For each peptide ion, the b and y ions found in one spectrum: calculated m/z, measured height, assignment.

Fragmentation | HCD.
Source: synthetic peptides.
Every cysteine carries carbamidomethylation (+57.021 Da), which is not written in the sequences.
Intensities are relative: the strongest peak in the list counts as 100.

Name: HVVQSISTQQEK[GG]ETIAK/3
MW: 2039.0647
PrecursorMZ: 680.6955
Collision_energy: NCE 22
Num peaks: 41
147.113 14 y1
218.150 27 y2
237.135 45 b2
331.234 7 y3
332.692 6 b6++
336.203 10 b3
376.208 7 b7++
402.235 4 y6++
432.282 13 y4
464.262 9 b4
466.756 7 y7++
490.762 2 b9++
530.785 11 y8++
551.294 15 b5
554.791 7 b10++
561.324 13 y5
594.815 9 y9++
619.312 8 b11++
645.338 22 y10++
664.378 31 b6
688.854 23 y11++
740.381 6 b12++
745.396 4 y12++
751.410 19 b7
788.912 11 y13++
803.462 21 y6
804.902 9 b13++
852.457 8 b8
852.942 11 y14++
855.426 8 b14++
902.476 100 y15++
911.968 11 b15++
932.505 27 y7
952.010 16 y16++
980.516 11 b9
1060.563 31 y8
1108.575 5 b10
1188.622 7 y9
1237.617 5 b11
1289.670 4 y10
1376.702 8 y11

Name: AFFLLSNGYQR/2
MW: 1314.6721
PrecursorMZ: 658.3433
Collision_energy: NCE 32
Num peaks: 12
175.119 10 y1
219.113 45 b2
303.178 4 y2
366.181 52 b3
466.241 2 y3
479.265 10 b4
523.262 13 y4
637.305 21 y5
724.337 100 y6
837.421 91 y7
950.505 50 y8
1097.574 28 y9

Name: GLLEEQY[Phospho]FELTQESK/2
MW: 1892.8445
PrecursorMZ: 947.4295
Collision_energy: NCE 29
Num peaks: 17
147.113 8 y1
171.113 40 b2
234.145 56 y2
284.197 69 b3
363.187 32 y3
413.239 32 b4
491.246 36 y4
592.294 100 y5
705.378 56 y6
741.313 10 y11++
834.420 39 y7
862.377 11 y13++
913.370 9 b7
981.489 93 y8
1189.481 10 b9
1224.518 72 y9
1352.577 33 y10

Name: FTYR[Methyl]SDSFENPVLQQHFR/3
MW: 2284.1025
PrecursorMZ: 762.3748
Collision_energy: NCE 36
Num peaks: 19
175.119 16 y1
249.123 4 b2
322.187 13 y2
414.727 9 y6++
459.246 12 y3
512.788 12 y8++
587.305 22 y4
631.278 5 b10++
679.804 5 b11++
715.363 38 y5
784.362 21 b6
828.448 100 y6
871.394 29 b7
927.516 24 y7
1018.463 24 b8
1024.569 54 y8
1138.612 10 y9
1147.505 34 b9
1261.548 52 b10

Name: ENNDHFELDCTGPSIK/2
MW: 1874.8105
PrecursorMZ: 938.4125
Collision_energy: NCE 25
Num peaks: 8
610.222 33 b5
702.335 67 y12++
762.381 67 y7
873.891 33 y15++
990.492 67 y9
1114.444 33 b9
1119.535 67 y10
1266.604 100 y11

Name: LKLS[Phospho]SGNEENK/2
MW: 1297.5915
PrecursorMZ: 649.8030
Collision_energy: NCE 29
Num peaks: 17
147.113 23 y1
242.186 100 b2
261.156 53 y2
355.270 31 b3
390.198 20 y3
519.241 11 y4
593.261 59 y10++
633.284 7 y5
666.322 3 b6
690.305 29 y6
777.337 43 y7
780.365 5 b7
909.408 7 b8
944.336 36 y8
1038.450 22 b9
1057.420 33 y9
1152.493 10 b10

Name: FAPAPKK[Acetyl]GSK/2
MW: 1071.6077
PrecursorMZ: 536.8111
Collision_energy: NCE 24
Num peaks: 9
219.113 7 b2
316.166 1 b3
343.713 2 y6++
387.203 2 b4
427.758 100 y8++
463.277 6 y9++
686.420 9 y6
757.457 2 y7
854.509 15 y8

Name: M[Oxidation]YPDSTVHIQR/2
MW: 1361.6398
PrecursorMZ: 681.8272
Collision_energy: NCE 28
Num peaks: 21
175.119 5 y1
303.178 6 y2
311.106 23 b2
408.159 2 b3
416.262 6 y3
420.738 5 y7++
478.251 2 y8++
523.186 1 b4
526.778 78 y9++
553.320 15 y4
608.309 4 y10++
652.389 5 y5
753.437 6 y6
810.334 2 b7
840.469 14 y7
947.393 3 b8
955.496 8 y8
1052.548 100 y9
1060.477 2 b9
1188.535 1 b10
1215.612 2 y10

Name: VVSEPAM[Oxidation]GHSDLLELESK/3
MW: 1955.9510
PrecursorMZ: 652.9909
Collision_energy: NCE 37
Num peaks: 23
147.113 25 y1
199.144 74 b2
234.145 100 y2
286.176 11 b3
363.187 23 y3
476.271 35 y4
585.804 7 y10++
605.314 22 y5
614.314 4 y11++
687.832 10 y12++
718.398 12 y6
723.351 8 y13++
771.877 40 y14++
831.482 10 y7
836.398 2 y15++
879.914 3 y16++
946.509 7 y8
1033.541 20 y9
1170.600 9 y10
1227.622 15 y11
1374.657 1 y12
1445.694 2 y13
1542.747 2 y14

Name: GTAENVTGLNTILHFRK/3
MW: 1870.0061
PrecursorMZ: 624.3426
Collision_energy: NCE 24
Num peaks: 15
147.113 3 y1
159.076 7 b2
359.156 7 b4
473.199 1 b5
571.346 3 y9++
572.267 6 b6
587.341 3 y4
599.856 21 y10++
650.380 100 y11++
699.914 31 y12++
700.425 21 y5
756.936 57 y13++
821.457 41 y14++
856.976 39 y15++
862.958 1 b16++